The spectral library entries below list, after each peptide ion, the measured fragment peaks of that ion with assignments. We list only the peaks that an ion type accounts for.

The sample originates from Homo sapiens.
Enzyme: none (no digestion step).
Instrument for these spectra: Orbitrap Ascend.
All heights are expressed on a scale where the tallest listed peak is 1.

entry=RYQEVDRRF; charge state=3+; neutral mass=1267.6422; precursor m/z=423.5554
m/z	intensité	attribution
120.081	0.02	imm(F)
136.076	0.02	imm(Y)
320.172	0.02	b2
448.231	0.02	b3
478.288	0.11	y3
549.280	0.02	a4
576.292	0.03	y4-NH3
577.274	0.05	b4
692.383	0.05	y5
791.368	0.06	b6
947.465	0.01	b7
1112.551	0.03	y8
1268.649	1.00	parent
Confidence: secure, 99%

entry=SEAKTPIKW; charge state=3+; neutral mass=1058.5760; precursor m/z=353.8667
m/z	intensité	attribution
159.092	0.43	imm(W)
189.087	1.00	a2
205.097	0.17	y1
217.082	0.30	b2
283.176	0.08	AKT-H2O internal
294.180	0.12	TPI-H2O internal
301.187	0.10	AKT internal
312.192	0.11	TPI internal
316.165	0.14	y2-NH3
333.193	0.96	y2
339.239	0.34	PIK internal
413.252	0.06	y7-H2O²⁺
430.229	0.08	EAKT internal
440.286	0.14	KTPI internal
446.277	0.17	y3
517.263	0.07	b5
543.329	0.91	y4
626.365	0.13	y5-H2O
644.378	0.37	y5
Confidence: secure, 99%

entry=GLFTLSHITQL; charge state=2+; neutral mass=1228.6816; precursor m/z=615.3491
m/z	intensité	attribution
120.081	1.00	imm(F)
132.102	0.08	y1
143.118	0.36	a2
242.150	0.29	y2-H2O
243.134	0.34	y2-NH3
260.161	0.09	y2
338.183	0.18	LSH internal
401.218	0.12	b4-H2O
419.231	0.10	b4
439.233	0.09	TLSH internal
681.362	0.09	y6-NH3
698.385	0.32	y6
756.407	0.14	b7
811.470	0.17	y7
869.489	0.22	b8
912.516	0.35	y8
970.533	0.26	b9
1059.584	0.27	y9
Confidence: secure, 99%

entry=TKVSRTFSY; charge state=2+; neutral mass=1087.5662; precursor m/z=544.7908
m/z	intensité	attribution
120.081	0.06	imm(F)
136.076	0.22	imm(Y)
182.082	0.09	y1
187.109	0.03	VS internal
212.140	0.03	b2-H2O
230.150	0.13	b2
269.113	0.04	y2
329.218	0.05	b3
445.745	0.03	b8-NH3²⁺
536.282	0.02	parent-NH3²⁺
760.362	0.36	y6
820.470	0.08	b7
859.432	1.00	y7
987.529	0.12	y8
Confidence: secure, 99%

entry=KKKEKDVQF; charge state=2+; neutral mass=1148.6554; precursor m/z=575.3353
m/z	intensité	attribution
120.081	0.01	imm(F)
257.197	0.02	b2
276.135	0.02	y2-H2O
277.119	0.01	y2-NH3
483.792	0.01	b8-H2O²⁺
511.288	0.01	y8²⁺
566.331	0.01	parent-H2O²⁺
757.458	0.02	b6
765.381	0.01	y6
856.527	0.03	b7
893.476	0.06	y7
967.557	0.09	b8-NH3
984.585	0.22	b8
1021.574	0.05	y8
1149.664	1.00	parent
Confidence: secure, 99%